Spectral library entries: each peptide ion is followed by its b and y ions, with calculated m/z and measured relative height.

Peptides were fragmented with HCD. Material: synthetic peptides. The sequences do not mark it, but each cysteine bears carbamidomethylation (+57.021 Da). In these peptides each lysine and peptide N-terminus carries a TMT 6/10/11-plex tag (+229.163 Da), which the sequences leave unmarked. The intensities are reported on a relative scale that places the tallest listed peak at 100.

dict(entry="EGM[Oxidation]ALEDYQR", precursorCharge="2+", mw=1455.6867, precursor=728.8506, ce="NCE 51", peaks={175.119: (100, "y1+"), 303.178: (14, "y2+"), 359.213: (33, "b1+"), 416.234: (40, "b2+"), 466.241: (82, "y3+"), 563.270: (12, "b3+"), 581.268: (14, "y4+"), 634.307: (6, "b4+"), 710.310: (3, "y5+"), 823.394: (4, "y6+"), 894.432: (9, "y7+")})

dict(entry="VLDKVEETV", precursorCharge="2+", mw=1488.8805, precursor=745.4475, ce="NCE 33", peaks={118.086: (1, "y1+"), 219.134: (5, "y2+"), 329.239: (38, "b1+"), 442.323: (15, "b2+"), 457.807: (19, "b4++"), 507.342: (29, "b5++"), 557.350: (57, "b3+"), 571.863: (68, "b6++"), 636.384: (100, "b7++"), 686.908: (59, "b8++"), 914.608: (1, "b4+"), 933.545: (28, "y6+"), 1013.676: (1, "b5+"), 1048.572: (9, "y7+"), 1142.719: (1, "b6+"), 1161.656: (18, "y8+"), 1271.761: (1, "b7+")})

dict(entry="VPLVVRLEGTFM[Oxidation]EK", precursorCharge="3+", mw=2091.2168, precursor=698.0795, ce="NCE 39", peaks={329.239: (100, "b1+"), 376.276: (20, "y1+"), 400.215: (1, "y4++"), 447.310: (8, "b6++"), 503.852: (1, "b7++"), 505.318: (9, "y2+"), 539.375: (7, "b3+"), 568.374: (12, "b8++"), 596.884: (1, "b9++"), 638.444: (14, "b4+"), 647.408: (2, "b10++"), 652.354: (2, "y3+"), 720.942: (1, "b11++"), 882.500: (14, "y13++"), 957.491: (2, "y6+")})

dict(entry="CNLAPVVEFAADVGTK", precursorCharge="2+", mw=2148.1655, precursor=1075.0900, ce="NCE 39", peaks={376.276: (32, "y1+"), 390.201: (31, "b1+"), 477.323: (15, "y2+"), 504.244: (70, "b2+"), 534.345: (50, "y3+"), 617.328: (91, "b3+"), 633.413: (58, "y4+"), 688.365: (100, "b4+"), 748.440: (15, "y5+"), 785.418: (5, "b5+"), 819.477: (13, "y6+"), 884.486: (15, "b6+"), 890.514: (10, "y7+"), 983.555: (8, "b7+"), 1037.583: (10, "y8+"), 1112.597: (7, "b8+"), 1166.625: (7, "y9+"), 1259.666: (3, "b9+"), 1265.694: (5, "y10+"), 1330.703: (2, "b10+"), 1364.762: (1, "y11+"), 1461.815: (12, "y12+"), 1516.767: (3, "b12+"), 1532.852: (2, "y13+")})

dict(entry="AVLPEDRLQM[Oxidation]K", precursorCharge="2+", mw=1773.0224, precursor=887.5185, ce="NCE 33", peaks={301.207: (53, "b1+"), 376.276: (16, "y1+"), 400.276: (99, "b2+"), 460.781: (26, "y5++"), 513.360: (100, "b3+"), 518.295: (6, "y6++"), 631.342: (7, "y8++"), 687.884: (5, "y9++"), 739.455: (13, "b5+"), 764.454: (6, "y4+"), 854.482: (46, "b6+"), 920.555: (18, "y5+"), 1010.583: (5, "b7+"), 1035.582: (7, "y6+"), 1261.677: (22, "y8+"), 1374.761: (9, "y9+"), 1473.830: (6, "y10+")})

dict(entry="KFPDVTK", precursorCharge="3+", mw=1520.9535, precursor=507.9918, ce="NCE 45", peaks={294.218: (40, "b1++"), 367.752: (14, "b2++"), 376.276: (57, "y1+"), 416.278: (2, "b3++"), 473.792: (100, "b4++"), 477.323: (51, "y2+"), 523.326: (3, "b5++"), 573.850: (2, "b6++"), 576.392: (55, "y3+"), 587.428: (25, "b1+"), 691.419: (19, "y4+"), 734.497: (10, "b2+"), 788.472: (57, "y5+"), 935.540: (20, "y6+"), 946.576: (21, "b4+")})

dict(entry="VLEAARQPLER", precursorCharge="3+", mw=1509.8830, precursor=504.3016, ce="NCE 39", peaks={175.119: (100, "y1+"), 257.653: (7, "y4++"), 304.162: (9, "y2+"), 329.239: (31, "b1+"), 399.733: (2, "y6++"), 417.246: (10, "y3+"), 435.274: (44, "b6++"), 442.323: (33, "b2+"), 470.770: (58, "y8++"), 499.303: (62, "b7++"), 514.298: (77, "y4+"), 535.291: (6, "y9++"), 547.830: (9, "b8++"), 571.365: (67, "b3+"), 591.833: (26, "y10++"), 604.372: (30, "b9++"), 642.402: (45, "b4+"), 668.893: (52, "b10++"), 713.440: (19, "b5+"), 869.541: (3, "b6+"), 1182.659: (2, "y10+")})

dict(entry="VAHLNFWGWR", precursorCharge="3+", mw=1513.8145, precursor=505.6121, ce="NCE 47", peaks={175.119: (18, "y1+"), 269.171: (15, "b3++"), 325.713: (2, "b4++"), 329.239: (54, "b1+"), 361.198: (2, "y2+"), 382.734: (3, "b5++"), 400.276: (100, "b2+"), 418.220: (12, "y3+"), 537.335: (29, "b3+"), 604.299: (10, "y4+"), 650.419: (1, "b4+"), 751.367: (5, "y5+"), 865.410: (7, "y6+"), 978.494: (2, "y7+")})

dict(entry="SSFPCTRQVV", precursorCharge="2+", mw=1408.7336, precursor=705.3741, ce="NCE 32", peaks={118.086: (3, "y1+"), 217.155: (7, "y2+"), 317.202: (35, "b1+"), 345.213: (4, "y3+"), 404.234: (31, "b2+"), 430.226: (2, "y7++"), 533.271: (90, "b7++"), 551.303: (100, "b3+"), 597.300: (36, "b8++"), 602.362: (8, "y5+"), 646.835: (86, "b9++"), 648.355: (5, "b4+"), 762.393: (3, "y6+"), 808.386: (17, "b5+"), 859.445: (52, "y7+"), 909.434: (10, "b6+"), 1006.514: (15, "y8+"), 1065.535: (3, "b7+"), 1093.546: (19, "y9+")})

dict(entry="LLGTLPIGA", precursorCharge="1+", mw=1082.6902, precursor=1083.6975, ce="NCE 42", peaks={260.160: (3, "y3+"), 343.254: (100, "b1+"), 357.213: (7, "y4+"), 456.338: (43, "b2+"), 513.360: (80, "b3+"), 614.407: (56, "b4+"), 727.492: (8, "b5+")})